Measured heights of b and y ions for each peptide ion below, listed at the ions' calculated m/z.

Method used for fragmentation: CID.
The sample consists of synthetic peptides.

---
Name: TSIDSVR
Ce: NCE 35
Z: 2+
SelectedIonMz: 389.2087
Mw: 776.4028
mz_array: [175.119, 189.087, 274.187, 295.169, 302.171, 338.685, 361.219, 417.198, 476.246, 589.330, 676.362]
intensity_array: [2, 41, 3, 14, 4, 4, 10, 5, 54, 100, 7]
annotation: ["y1", "b2", "y2", "y5^2", "b3", "y6^2", "y3", "b4", "y4", "y5", "y6"]

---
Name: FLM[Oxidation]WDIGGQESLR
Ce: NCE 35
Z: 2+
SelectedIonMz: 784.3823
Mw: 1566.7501
mz_array: [261.160, 288.203, 375.235, 408.195, 504.278, 594.274, 632.336, 654.306, 689.358, 709.301, 710.848, 746.379, 822.385, 859.463, 879.407, 936.428, 974.490, 1064.487, 1160.569, 1193.530, 1280.562, 1307.605, 1393.646]
intensity_array: [1, 2, 8, 12, 11, 6, 6, 38, 26, 23, 7, 100, 30, 34, 11, 3, 31, 6, 44, 6, 2, 6, 5]
annotation: ["b2", "y2", "y3", "b3", "y4", "b4", "y5", "y11^2", "y6", "b5", "y12^2", "y7", "b6", "y8", "b7", "b8", "y9", "b9", "y10", "b10", "b11", "y11", "b12"]

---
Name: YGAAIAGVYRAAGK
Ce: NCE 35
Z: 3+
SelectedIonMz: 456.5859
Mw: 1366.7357
mz_array: [204.134, 221.092, 292.129, 346.208, 363.166, 382.724, 411.235, 446.754, 476.250, 503.296, 538.814, 547.287, 574.333, 602.844, 604.309, 611.322, 665.373, 821.463]
intensity_array: [1, 25, 12, 2, 8, 1, 8, 36, 4, 29, 42, 3, 59, 100, 18, 1, 1, 1]
annotation: ["y2", "b2", "b3", "y4", "b4", "y7^2", "y8^2", "y9^2", "b5", "y10^2", "y11^2", "b6", "y12^2", "y13^2", "b7", "b13^2", "y6", "y8"]

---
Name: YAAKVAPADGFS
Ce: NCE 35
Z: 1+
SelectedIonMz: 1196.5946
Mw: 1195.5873
mz_array: [434.240, 533.308, 593.257, 604.345, 664.294, 701.398, 763.362, 772.435, 887.462, 891.457, 944.484, 962.494, 1033.531, 1091.552]
intensity_array: [6, 20, 45, 65, 39, 4, 5, 12, 100, 14, 12, 18, 2, 81]
annotation: ["b4", "b5", "y6", "b6", "y7", "b7", "y8", "b8", "b9", "y9", "b10", "y10", "y11", "b11"]

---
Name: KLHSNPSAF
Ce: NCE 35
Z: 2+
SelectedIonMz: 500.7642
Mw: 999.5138
mz_array: [166.086, 237.123, 242.186, 379.245, 380.175, 382.706, 418.225, 421.208, 466.277, 535.251, 580.320, 622.283, 677.373, 759.342, 764.405, 835.442]
intensity_array: [10, 8, 3, 13, 2, 12, 100, 24, 4, 4, 13, 6, 2, 6, 12, 18]
annotation: ["y1", "y2", "b2", "b3", "y7^2", "b7^2", "b8^2", "y4", "b4", "y5", "b5", "y6", "b6", "y7", "b7", "b8"]

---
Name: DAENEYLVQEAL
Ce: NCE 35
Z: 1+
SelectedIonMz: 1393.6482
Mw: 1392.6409
mz_array: [559.199, 672.393, 722.263, 835.456, 934.415, 964.499, 1062.474, 1078.542, 1191.516, 1262.554]
intensity_array: [2, 3, 3, 17, 53, 1, 18, 2, 69, 100]
annotation: ["b5", "y6", "b6", "y7", "b8", "y8", "b9", "y9", "b10", "b11"]

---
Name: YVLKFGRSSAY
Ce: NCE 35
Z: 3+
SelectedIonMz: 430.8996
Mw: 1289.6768
mz_array: [182.081, 263.139, 376.223, 458.238, 514.780, 519.790, 555.309, 564.314, 787.373]
intensity_array: [7, 8, 2, 2, 100, 2, 26, 8, 2]
annotation: ["y1", "b2", "b3", "y8^2", "y9^2", "b9^2", "b10^2", "y10^2", "y7"]

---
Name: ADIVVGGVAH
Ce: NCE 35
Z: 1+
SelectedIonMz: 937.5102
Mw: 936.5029
mz_array: [300.155, 326.182, 383.204, 399.224, 440.225, 498.292, 539.294, 555.314, 612.335, 638.362, 711.404, 751.446, 782.441, 866.473]
intensity_array: [2, 4, 10, 7, 38, 13, 48, 5, 47, 24, 70, 100, 68, 2]
annotation: ["b3", "y3", "y4", "b4", "y5", "b5", "y6", "b6", "b7", "y7", "b8", "y8", "b9", "y9"]

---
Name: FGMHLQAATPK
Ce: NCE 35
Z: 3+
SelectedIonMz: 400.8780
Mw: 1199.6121
mz_array: [205.097, 244.166, 293.644, 308.177, 336.138, 345.213, 357.673, 364.719, 416.250, 433.248, 473.197, 479.234, 487.287, 498.768, 527.279, 586.281, 615.346, 728.430]
intensity_array: [5, 4, 2, 1, 1, 4, 4, 6, 2, 5, 5, 1, 13, 36, 100, 2, 4, 2]
annotation: ["b2", "y2", "b5^2", "y6^2", "b3", "y3", "b6^2", "y7^2", "y4", "y8^2", "b4", "b9^2", "y5", "y9^2", "y10^2", "b5", "y6", "y7"]

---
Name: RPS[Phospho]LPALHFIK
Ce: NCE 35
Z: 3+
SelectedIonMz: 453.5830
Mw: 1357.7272
mz_array: [147.113, 254.161, 272.666, 316.152, 329.208, 351.670, 407.265, 408.212, 413.253, 421.160, 469.795, 476.742, 534.244, 544.324, 550.276, 553.294, 601.820, 606.818, 657.408, 702.333, 728.445, 815.418, 825.498]
intensity_array: [1, 14, 3, 1, 2, 1, 4, 3, 10, 100, 4, 1, 2, 5, 5, 9, 1, 3, 3, 3, 1, 2, 1]
annotation: ["y1", "b2", "y4^2", "b5^2", "y5^2", "b6^2", "y3", "b7^2", "y7^2", "b3", "y8^2", "b8^2", "b4", "y4", "b9^2", "y9^2", "y10^2", "b10^2", "y5", "b6", "y6", "b7", "y7"]

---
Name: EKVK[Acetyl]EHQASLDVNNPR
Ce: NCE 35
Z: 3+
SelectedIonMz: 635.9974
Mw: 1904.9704
mz_array: [258.145, 272.172, 300.167, 357.213, 386.215, 397.214, 414.222, 457.738, 461.243, 493.257, 496.762, 500.258, 527.319, 540.278, 557.286, 596.820, 599.326, 625.815, 654.333, 656.361, 690.337, 703.867, 714.353, 760.889, 775.390, 793.420, 817.910, 824.924, 827.437, 866.437, 914.469, 921.479, 985.506, 992.516, 1113.565]
intensity_array: [3, 13, 2, 6, 8, 8, 3, 3, 14, 2, 9, 43, 4, 8, 12, 20, 58, 22, 14, 3, 12, 12, 87, 3, 74, 12, 5, 100, 40, 1, 59, 1, 39, 1, 3]
annotation: ["b2", "y2", "y5^2", "b3", "y3", "b6^2", "y7^2", "y8^2", "b7^2", "y9^2", "b8^2", "y4", "b4", "b9^2", "y10^2", "b10^2", "y5", "y11^2", "b11^2", "b5", "y12^2", "b12^2", "y6", "b13^2", "y13^2", "b6", "b14^2", "y14^2", "y7", "b15^2", "y8", "b7", "y9", "b8", "y10"]